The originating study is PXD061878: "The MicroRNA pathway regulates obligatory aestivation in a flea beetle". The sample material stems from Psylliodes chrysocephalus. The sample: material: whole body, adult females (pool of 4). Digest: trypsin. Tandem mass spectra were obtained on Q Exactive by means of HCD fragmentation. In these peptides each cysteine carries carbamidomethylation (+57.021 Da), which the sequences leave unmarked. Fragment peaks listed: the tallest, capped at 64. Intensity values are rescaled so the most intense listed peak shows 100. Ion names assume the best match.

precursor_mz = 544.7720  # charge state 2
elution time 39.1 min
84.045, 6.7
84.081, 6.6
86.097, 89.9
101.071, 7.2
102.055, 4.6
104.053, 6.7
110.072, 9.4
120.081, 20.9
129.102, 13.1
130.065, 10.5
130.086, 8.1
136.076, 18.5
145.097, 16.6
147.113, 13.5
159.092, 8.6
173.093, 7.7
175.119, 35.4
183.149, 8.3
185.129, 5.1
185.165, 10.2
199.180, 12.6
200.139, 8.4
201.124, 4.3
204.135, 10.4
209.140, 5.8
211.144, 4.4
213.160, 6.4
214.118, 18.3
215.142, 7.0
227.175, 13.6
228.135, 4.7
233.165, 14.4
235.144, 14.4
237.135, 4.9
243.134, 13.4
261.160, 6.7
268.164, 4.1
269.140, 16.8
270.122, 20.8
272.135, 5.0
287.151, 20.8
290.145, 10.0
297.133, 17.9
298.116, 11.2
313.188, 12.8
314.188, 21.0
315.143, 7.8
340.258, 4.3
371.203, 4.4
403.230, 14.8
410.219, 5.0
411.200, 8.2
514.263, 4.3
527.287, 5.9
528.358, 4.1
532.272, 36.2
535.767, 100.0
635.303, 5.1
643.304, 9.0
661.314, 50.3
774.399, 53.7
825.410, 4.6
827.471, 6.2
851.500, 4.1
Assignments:
- 175.119: y1
- 290.145: y2
- 403.230: y3
- 532.272: y4
- 661.314: y5
- 774.399: y6
- 315.143: b2
- 272.135: y2-H2O
- 514.263: y4-H2O
- 643.304: y5-H2O
- 297.133: b2-H2O
- 298.116: b2-NH3
- 410.219: b3-H2O
- 411.200: b3-NH3
- 101.071: a1
- 287.151: a2
- 535.767: parent-H2O^2+
- 243.134: internal-LE
- 84.045: imm. E-H2O
- 86.097: imm. L/I
- 102.055: imm. E
- 159.092: imm. W
Plausible peptides: {"QWLEEIDR": "99%"}
PTMs: none
Chemical formula: C48H73N13O16
Precursor error: -0.3 ppm
Protein's organism: Psylliodes chrysocephalus
Neutral mass: 1087.529 Da
Order taken from the database: Q1-W2